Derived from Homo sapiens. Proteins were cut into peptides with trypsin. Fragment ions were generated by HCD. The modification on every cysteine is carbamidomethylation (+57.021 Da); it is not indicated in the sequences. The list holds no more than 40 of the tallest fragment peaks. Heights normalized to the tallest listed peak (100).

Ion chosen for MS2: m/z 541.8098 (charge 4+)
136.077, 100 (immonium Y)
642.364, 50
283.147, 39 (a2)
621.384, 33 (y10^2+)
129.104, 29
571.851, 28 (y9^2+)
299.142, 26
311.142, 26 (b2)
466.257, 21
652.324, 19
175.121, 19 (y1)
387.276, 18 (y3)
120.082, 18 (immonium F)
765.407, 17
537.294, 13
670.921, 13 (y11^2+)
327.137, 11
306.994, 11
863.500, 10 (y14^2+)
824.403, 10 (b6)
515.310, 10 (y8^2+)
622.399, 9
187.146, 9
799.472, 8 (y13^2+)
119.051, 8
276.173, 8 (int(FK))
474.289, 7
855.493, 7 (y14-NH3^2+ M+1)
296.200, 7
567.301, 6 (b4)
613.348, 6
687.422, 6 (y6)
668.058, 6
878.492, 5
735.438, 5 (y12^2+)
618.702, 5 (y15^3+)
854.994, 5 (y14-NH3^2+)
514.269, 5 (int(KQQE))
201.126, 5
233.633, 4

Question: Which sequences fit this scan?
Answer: YFKQQEVVLWRKGDIVR
P(correct): 0.99